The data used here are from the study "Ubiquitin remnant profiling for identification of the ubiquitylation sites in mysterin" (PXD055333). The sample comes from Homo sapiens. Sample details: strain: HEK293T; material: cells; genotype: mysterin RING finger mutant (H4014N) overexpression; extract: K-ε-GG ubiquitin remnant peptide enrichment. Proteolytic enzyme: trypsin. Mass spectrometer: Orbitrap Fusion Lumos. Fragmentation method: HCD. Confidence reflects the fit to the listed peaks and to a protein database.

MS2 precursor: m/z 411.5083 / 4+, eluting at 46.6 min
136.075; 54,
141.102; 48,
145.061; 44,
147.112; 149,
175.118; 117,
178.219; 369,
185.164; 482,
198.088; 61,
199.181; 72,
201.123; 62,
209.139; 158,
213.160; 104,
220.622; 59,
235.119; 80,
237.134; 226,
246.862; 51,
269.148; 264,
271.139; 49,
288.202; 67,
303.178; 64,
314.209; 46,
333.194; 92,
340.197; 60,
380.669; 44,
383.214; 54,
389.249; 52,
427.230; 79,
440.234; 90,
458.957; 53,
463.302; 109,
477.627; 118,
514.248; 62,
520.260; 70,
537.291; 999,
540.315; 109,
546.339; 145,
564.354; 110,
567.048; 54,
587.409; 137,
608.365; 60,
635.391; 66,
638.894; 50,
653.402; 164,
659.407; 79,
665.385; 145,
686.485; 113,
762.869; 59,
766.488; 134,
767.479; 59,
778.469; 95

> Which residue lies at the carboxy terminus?
That is arginine (R).

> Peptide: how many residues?
13 amino acid residues.

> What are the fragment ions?
175.118 is y1 | 185.164 is a2 | 201.123 is SL internal | 213.160 is b2 | 220.622 is y3^2+ | 235.119 is PH internal | 269.148 is y4^2+ | 303.178 is y2 | 314.209 is SLL internal | 333.194 is y5^2+ | 340.197 is PK(gg) internal | 427.230 is PK(gg)S internal | 440.234 is y3 | 477.627 is y11^3+ | 520.260 is y4-NH3 | 537.291 is y4 | 540.315 is PK(gg)SL internal | 546.339 is y9^2+ | 653.402 is PK(gg)SLL internal | 665.385 is y5 | 766.488 is PK(gg)SLLL internal | 778.469 is y6

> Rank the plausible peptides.
IVPK(gg)SLLLKPHQR [secure, 99%]

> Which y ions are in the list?
y1, y2, y3, y4, y5, y6, y9 and y11.

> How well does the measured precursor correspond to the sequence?
Theory gives m/z 411.5083; the error is then -0.1 ppm.

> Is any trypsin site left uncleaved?
There are none.